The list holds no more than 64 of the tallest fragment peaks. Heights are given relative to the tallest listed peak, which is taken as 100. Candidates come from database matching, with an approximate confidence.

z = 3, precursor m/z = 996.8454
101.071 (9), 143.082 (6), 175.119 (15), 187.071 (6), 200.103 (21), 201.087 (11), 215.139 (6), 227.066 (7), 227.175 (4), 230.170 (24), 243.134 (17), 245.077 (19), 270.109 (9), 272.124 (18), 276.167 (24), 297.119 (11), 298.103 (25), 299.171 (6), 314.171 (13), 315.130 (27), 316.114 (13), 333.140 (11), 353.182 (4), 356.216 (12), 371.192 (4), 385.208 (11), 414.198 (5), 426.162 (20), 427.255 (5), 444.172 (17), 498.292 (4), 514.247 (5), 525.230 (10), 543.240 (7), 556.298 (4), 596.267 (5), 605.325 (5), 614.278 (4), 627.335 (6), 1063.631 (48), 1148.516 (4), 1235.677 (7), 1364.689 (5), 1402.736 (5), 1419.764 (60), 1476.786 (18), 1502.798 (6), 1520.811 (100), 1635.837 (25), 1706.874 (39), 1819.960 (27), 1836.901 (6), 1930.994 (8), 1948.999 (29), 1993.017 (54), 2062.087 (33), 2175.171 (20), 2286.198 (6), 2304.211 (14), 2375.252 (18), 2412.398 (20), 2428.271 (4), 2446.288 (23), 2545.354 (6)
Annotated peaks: y1+ +R 175.119, y2+ +T 276.167, y5+ +SLE 605.325, y7+ +K[TMT6plex]T 1063.631, y9+ +GD 1235.677, y11+ +PS 1419.764, y12+ +T 1520.811, y13+ +D 1635.837, y14+ +A 1706.874, y15+ +I 1819.960, y16+ +E 1948.999, y17+ +L 2062.087, y18+ +I 2175.171, y19+ +E 2304.211, y20+ +A 2375.252, y21+ +A 2446.288, y22+ +V 2545.354, b2+ +ED 245.077, b3+ +A 316.114, b4+ +Q 444.172, b5+ +V 543.240, b6+ +A 614.278, y11-NH3+ 1402.736, y12-H2O+ 1502.798, y16-H2O+ 1930.994, y19-H2O+ 2286.198, y21-H2O+ 2428.271, b2-H2O+ 227.066, b3-H2O+ 298.103, b4-H2O+ 426.162, b5-H2O+ 525.230, b6-H2O+ 596.267, internal-AA 143.082, internal-DA 187.071, internal-AQ 200.103, internal-AE 201.087, internal-EI-CO 215.139, internal-IL 227.175, internal-EI 243.134, internal-AAE 272.124, internal-AQV 299.171, internal-AEI 314.171, internal-DAQ 315.130, internal-EIL 356.216, internal-VAAE 371.192, internal-AAEI 385.208, internal-DAQV 414.198, internal-AEIL 427.255, Imm-Q 101.071, whole tag 230.170
Leading candidate: EDAQVAAEILEIADTPSGDK[TMT6plex]TSLETR - 99%
PTMs: a TMT 6/10/11-plex tag on K20; Elemental formula: C123[13C]4H211N32[15N]O49; Precursor error: +0.2 ppm; Cleavages seen: 19 of 25; From protein: Annexin A6 (ANXA6, P08133); Species: Homo sapiens; Precursor neutral mass: 2987.514 Da; Stretches of unproven order: E1-D2, P16-S17, G18-D19, K20-T21, S22-E24

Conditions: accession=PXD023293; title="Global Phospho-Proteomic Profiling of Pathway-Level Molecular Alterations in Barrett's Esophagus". This sample is of Homo sapiens origin. Experimental condition: material: esophageal biopsy; multiplexed: Barrett's esophagus, paired adjacent normal and non-Barrett's control biopsies. Proteins were proteolysed with trypsin. The experiment used Q Exactive HF-X as its mass spectrometer. Fragments with a clear isotope pattern were recalculated as singly charged ions.